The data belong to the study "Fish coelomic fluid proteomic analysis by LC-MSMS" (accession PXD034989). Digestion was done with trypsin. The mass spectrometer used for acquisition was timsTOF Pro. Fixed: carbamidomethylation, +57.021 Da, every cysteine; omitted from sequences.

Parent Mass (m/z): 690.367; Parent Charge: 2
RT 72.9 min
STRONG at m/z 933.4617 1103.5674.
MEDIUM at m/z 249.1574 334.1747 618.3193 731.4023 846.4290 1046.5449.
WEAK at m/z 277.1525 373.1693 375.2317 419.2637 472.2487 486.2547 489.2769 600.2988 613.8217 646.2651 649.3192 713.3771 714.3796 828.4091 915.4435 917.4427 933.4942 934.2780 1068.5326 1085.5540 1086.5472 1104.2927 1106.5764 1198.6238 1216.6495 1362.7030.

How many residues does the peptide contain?
Its length is 12 residues.

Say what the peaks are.
- y3 +SLR, 375.2317
- y4 +N, 489.2769
- y5 +E, 618.3193
- y6 +L, 731.4023
- y7 +D, 846.4290
- y8 +S, 933.4617
- y9 +I, 1046.5449
- y10 +G, 1103.5674
- y11 +I, 1216.6495
- b2 +YI, 277.1525
- b3 +G, 334.1747
- b6 +ISD, 649.3192
- y4-NH3, 472.2487
- y6-NH3, 714.3796
- y8-H2O, 915.4435
- y10-H2O, 1085.5540
- y10-NH3, 1086.5472
- a2, 249.1574
- int GISD, 373.1693

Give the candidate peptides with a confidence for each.
YIGISDLENSLR
Confidence in the match: 90%
Also possible: -

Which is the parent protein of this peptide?
Complement C3-like (A0A8C1WWL9, Cyprinus carpio), residues 1640 to 1651; number of other genes with the same peptide: 19.

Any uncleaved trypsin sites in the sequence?
The peptide contains none.

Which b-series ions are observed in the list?
b2, b3 and b6.